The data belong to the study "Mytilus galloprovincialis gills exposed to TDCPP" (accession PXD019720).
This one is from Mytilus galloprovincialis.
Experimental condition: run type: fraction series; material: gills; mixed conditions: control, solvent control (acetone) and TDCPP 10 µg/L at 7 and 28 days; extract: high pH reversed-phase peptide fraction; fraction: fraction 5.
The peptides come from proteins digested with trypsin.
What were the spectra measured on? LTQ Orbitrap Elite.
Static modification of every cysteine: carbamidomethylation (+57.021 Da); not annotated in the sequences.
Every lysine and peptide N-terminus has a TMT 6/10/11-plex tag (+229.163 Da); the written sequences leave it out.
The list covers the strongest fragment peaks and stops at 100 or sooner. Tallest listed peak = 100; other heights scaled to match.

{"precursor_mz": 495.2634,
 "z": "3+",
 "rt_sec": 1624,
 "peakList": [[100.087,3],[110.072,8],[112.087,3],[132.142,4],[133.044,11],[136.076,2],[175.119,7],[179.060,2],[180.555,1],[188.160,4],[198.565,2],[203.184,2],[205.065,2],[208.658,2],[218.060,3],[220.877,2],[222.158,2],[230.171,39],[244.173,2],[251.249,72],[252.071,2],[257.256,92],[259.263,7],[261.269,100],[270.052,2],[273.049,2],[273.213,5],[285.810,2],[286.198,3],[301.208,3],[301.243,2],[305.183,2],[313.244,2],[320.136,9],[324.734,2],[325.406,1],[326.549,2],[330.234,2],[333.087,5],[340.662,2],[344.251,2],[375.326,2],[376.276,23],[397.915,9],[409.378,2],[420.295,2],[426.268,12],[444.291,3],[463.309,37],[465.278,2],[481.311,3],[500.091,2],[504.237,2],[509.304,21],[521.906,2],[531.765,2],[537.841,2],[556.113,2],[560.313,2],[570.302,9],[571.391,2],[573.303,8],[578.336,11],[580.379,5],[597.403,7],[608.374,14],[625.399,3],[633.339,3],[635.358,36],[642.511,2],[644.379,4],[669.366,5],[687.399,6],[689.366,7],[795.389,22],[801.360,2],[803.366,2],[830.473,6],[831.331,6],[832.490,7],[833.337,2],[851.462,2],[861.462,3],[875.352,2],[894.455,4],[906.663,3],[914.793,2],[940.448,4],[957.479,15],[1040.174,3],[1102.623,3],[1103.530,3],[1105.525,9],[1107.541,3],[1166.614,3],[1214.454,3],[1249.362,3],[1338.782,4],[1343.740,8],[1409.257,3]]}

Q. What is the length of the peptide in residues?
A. Peptide length = 9 residues.

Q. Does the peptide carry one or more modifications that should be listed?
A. Yes, the peptide is modified: oxidation on M3.

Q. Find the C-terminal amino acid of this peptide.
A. Lysine, symbol K.

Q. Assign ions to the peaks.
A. 230.171 whole tag, 463.309 y2, 635.358 y4, 376.276 y1, 795.389 y5, 957.479 b7-CH4SO, 426.268 b2-NH3, 133.044 immonium C(cam), 578.336 y3, 573.303 b3-NH3, 894.455 y6, 112.087 immonium R-NH3, 625.399 b4-CH4SO

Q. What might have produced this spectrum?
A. RGM(ox)VCGDSK
ID confidence: secure, 99%
Other candidates: none found

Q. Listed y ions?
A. y1, y2, y3, y4, y5 and y6.

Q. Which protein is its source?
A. Elongation factor 1-alpha (EF1-alpha, Q6BD10), residues 322 to 330.

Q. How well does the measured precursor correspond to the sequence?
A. With a calculated m/z of 495.2636, the error comes to -0.3 ppm.

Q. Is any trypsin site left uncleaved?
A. The peptide has 1, after R1.